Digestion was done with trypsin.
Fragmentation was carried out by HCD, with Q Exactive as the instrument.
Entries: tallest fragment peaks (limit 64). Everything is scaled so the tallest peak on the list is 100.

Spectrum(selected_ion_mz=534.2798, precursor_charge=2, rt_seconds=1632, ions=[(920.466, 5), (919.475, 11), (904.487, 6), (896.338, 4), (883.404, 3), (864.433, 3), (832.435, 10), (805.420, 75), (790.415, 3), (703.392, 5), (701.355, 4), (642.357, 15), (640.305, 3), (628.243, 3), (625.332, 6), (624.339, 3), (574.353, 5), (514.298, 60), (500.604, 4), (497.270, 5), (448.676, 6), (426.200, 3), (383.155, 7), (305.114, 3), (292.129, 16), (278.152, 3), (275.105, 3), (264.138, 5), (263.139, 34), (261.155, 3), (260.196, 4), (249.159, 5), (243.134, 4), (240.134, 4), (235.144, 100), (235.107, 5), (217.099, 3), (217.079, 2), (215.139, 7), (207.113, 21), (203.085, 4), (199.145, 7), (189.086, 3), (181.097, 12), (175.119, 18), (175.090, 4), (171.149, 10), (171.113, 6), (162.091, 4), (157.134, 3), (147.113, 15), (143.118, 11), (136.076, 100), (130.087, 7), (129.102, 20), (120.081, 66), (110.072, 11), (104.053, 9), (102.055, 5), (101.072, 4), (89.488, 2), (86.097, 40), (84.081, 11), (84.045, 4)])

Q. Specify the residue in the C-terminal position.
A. That is arginine (R).

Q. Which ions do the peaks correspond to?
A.
175.12,y1 +R
514.30,y4 +PLE
642.36,y5 +Q
805.42,y6 +Y
904.49,y7 +V
263.14,b2 +YV
426.20,b3 +Y
497.27,y4-17
625.33,y5-17
235.14,a2
215.14,internal-LE-28
243.13,internal-LE
292.13,internal-YQ
84.05,imm(E-18)
86.10,imm(L/I)
101.07,imm(Q)
102.06,imm(E)
136.08,imm(Y)

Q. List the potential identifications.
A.
  YVYQPLER [99%]

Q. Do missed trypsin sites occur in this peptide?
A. None present.

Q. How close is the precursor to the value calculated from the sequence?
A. The mass error is +0.3 ppm, as the calculated m/z is 534.2796.

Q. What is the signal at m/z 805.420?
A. m/z 805.420 corresponds to y6, i.e. the last 6 residues (YQPLER), charge 1+.